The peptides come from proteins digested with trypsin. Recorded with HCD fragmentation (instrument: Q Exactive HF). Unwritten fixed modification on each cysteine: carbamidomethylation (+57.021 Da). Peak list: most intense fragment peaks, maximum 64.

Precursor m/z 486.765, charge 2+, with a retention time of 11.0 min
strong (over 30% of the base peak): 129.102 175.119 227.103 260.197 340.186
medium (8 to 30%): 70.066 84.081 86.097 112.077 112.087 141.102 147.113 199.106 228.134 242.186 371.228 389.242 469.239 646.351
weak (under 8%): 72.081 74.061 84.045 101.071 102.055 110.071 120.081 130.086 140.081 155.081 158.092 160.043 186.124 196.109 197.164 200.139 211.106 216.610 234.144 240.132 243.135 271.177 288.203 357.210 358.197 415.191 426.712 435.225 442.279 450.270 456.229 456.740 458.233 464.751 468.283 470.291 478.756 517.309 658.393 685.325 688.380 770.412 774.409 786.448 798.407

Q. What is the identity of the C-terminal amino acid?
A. R (arginine).

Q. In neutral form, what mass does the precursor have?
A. In daltons, 971.515, from (m/z − 1.00728) × 2.

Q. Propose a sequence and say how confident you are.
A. (+42.01)-RQEQTLR
How sure: 0.85
Other possibilities: none

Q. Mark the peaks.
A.
* 175.119 = y1
* 86.097 = immonium L/I
* 112.087 = immonium R-NH3
* 646.351 = y5
* 774.409 = y6
* 517.309 = y4
* 685.325 = b5
* 158.092 = y1-NH3
* 770.412 = a6
* 798.407 = b6
* 102.055 = immonium E
* 84.045 = immonium E-H2O
* 271.177 = y2-NH3
* 288.203 = y2
* 74.061 = immonium T
* 101.071 = immonium Q

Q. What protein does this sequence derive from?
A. Epiplakin (EPPK1, P58107), residues 2635 to 2641.

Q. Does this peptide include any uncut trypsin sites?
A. 1 skipped, after R1.

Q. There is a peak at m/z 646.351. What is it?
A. At m/z 646.351 the ion is y5, which denotes the last 5 residues (EQTLR), charge 1+.